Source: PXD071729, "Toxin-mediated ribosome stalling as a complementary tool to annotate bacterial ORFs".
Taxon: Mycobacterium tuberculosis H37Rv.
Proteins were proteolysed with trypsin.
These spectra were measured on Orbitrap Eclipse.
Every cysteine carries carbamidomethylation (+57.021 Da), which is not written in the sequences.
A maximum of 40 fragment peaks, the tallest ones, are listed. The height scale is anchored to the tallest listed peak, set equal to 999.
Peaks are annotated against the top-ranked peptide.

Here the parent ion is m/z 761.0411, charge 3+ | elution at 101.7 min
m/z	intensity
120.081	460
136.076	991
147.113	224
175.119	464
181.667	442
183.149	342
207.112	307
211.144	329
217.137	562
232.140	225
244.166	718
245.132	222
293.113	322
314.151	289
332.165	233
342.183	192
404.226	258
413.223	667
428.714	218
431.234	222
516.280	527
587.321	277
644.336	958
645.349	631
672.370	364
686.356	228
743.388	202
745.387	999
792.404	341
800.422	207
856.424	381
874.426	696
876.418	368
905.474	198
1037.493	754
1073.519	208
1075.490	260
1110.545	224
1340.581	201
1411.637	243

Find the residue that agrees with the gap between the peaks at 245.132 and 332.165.
The match is serine (S): gap 87.033, residue mass 87.032.

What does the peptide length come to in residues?
24 residues in total.

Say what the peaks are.
y9 (745.387), immonium Y (136.076), y8 (644.336), y11 (1037.493), y2 (244.166), y10 (874.426), b4-H2O (413.223), a2 (217.137), y6 (516.280), y10-H2O (856.424), y19++ (876.418), internal PL-CO (183.149), internal PL (211.144), internal YE (293.113), b3-H2O (314.151), y7 (587.321), b3 (332.165), y1 (147.113), b4 (431.234), b2 (245.132), y10-H2O++ (428.714), internal PLM (342.183)

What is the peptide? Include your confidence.
MLSVVPLMAGGGMYETGAGGSAPK (confidence 0.99)

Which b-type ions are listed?
b2, b3 and b4.

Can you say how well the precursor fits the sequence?
m/z (calc) = 761.0390; error = +2.7 ppm.